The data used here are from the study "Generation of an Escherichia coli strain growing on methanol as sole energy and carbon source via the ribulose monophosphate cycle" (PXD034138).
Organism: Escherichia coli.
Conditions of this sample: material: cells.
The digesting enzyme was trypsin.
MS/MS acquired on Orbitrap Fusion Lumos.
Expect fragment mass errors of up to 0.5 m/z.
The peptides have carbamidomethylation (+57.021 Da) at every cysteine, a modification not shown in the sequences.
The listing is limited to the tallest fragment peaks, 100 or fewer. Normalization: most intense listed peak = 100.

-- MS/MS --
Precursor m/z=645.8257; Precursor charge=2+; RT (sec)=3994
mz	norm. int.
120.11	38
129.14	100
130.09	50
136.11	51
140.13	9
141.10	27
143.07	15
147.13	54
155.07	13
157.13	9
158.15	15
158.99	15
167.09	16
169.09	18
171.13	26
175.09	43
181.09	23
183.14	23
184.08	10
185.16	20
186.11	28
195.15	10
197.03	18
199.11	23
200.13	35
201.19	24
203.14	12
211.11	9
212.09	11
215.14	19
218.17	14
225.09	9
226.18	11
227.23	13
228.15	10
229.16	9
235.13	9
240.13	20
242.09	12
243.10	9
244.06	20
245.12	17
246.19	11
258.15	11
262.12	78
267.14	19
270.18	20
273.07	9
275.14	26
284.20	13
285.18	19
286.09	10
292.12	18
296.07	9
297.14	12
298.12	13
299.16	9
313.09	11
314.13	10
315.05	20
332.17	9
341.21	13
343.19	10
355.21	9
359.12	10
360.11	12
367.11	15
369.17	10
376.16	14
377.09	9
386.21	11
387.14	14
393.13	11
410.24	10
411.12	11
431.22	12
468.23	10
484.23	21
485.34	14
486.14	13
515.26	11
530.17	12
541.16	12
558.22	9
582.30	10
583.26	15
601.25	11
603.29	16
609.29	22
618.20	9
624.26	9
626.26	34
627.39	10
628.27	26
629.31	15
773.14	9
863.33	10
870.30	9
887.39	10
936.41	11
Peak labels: y1 (147.13), y2 (218.17), y3 (275.14), b1 (200.13), b2 (313.09), b3 (410.24), b5 (626.26), b7 (887.39), y1-H2O (129.14), b2-NH3 (296.07), b3-NH3 (393.13), b5-NH3 (609.29), a2 (285.18), immonium F (120.11), b5 isotope (627.39)
Best candidate: [Carbamyl]-RLPTDFNEGAK - likely, 65%
Precursor neutral mass: 1289.637 Da